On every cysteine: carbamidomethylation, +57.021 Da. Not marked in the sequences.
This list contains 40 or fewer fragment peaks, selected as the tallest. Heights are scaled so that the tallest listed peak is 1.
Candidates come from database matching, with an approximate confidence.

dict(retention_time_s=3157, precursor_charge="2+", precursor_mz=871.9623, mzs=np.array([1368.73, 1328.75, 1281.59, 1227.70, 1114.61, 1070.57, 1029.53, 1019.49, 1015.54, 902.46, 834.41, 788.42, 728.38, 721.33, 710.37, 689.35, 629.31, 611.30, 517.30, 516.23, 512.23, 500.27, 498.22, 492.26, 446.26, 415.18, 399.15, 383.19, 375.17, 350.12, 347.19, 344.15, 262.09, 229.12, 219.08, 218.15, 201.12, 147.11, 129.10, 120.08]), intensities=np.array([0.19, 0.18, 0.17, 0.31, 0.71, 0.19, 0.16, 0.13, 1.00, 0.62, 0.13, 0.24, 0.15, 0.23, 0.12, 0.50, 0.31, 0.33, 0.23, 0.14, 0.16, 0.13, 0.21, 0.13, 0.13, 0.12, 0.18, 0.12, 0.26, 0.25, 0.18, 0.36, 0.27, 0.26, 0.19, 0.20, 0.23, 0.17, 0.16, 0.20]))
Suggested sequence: VEDATLVLNVGDAVEAK (prob. 0.99)
PTMs: none; Formula: C75H127N19O28; Error: +0.1 ppm; Backbone bonds with an ion: 14 of 16; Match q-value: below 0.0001; Order not shown by the fragments: V1-E2, G11-D12
Marked peaks: 147.11 -> y1, 218.15 -> y2, 347.19 -> y3, 446.26 -> y4, 517.30 -> y5, 689.35 -> y7, 788.42 -> y8, 902.46 -> y9, 1015.54 -> y10, 1114.61 -> y11, 1227.70 -> y12, 1328.75 -> y13, 229.12 -> b2, 344.15 -> b3, 415.18 -> b4, 516.23 -> b5, 629.31 -> b6, 728.38 -> b7, 129.10 -> y1-H2O, 500.27 -> y5-NH3, 498.22 -> b5-H2O, 611.30 -> b6-H2O, 710.37 -> b7-H2O, 201.12 -> a2

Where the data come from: Sample organism: Photorhabdus laumondii. Digestion enzyme: trypsin. The spectra were recorded on Q Exactive.